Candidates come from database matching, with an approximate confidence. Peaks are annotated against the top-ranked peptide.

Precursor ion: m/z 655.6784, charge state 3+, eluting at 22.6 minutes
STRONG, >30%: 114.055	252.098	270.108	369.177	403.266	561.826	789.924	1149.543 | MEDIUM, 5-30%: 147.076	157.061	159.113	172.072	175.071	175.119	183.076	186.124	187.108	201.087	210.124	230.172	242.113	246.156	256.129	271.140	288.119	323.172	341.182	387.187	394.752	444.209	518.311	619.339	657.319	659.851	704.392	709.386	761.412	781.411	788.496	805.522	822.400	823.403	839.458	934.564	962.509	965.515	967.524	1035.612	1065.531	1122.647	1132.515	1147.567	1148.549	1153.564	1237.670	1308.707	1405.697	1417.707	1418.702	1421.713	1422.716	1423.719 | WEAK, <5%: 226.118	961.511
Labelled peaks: [(175.119, "y(1)"), (805.522, "y(4)"), (403.266, "y(4)²⁺"), (934.564, "y(5)"), (1035.612, "y(6)"), (518.311, "y(6)²⁺"), (1122.647, "y(7)"), (561.826, "y(7)²⁺"), (1237.670, "y(8)"), (619.339, "y(8)²⁺"), (1308.707, "y(9)"), (704.392, "y(10)²⁺"), (761.412, "y(11)²⁺"), (789.924, "y(12)²⁺"), (839.458, "y(13)²⁺"), (114.055, "b(1)"), (201.087, "b(2)"), (288.119, "b(3)"), (387.187, "b(4)"), (444.209, "b(5)"), (657.319, "b(7)"), (788.496, "y(4)-NH3"), (394.752, "y(4)-NH3²⁺"), (781.411, "y(12)-NH3²⁺"), (183.076, "b(2)-H2O"), (270.108, "b(3)-H2O"), (369.177, "b(4)-H2O"), (147.076, "int(SS-CO)"), (157.061, "int(SS-H2O)"), (159.113, "int(SV-CO)"), (172.072, "int(GN)"), (175.071, "int(SS)"), (187.108, "int(SV)"), (271.140, "int(VGN)")]
Candidates, best first:
1. [Acetyl]-ASSVGNVADSTEPTK[TMTpro]R [almost certain, 99%]
Theoretical neutral mass: 1964.0135 Da | Backbone bonds with an ion: 13 of 15 | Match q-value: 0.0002 | Precursor neutral mass: 1964.013 Da

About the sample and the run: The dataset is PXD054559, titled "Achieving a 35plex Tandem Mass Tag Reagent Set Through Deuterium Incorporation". Sample organism: Homo sapiens. Sample conditions: material: cells. Proteins were proteolysed with trypsin. For these spectra the fragmentation method was HCD.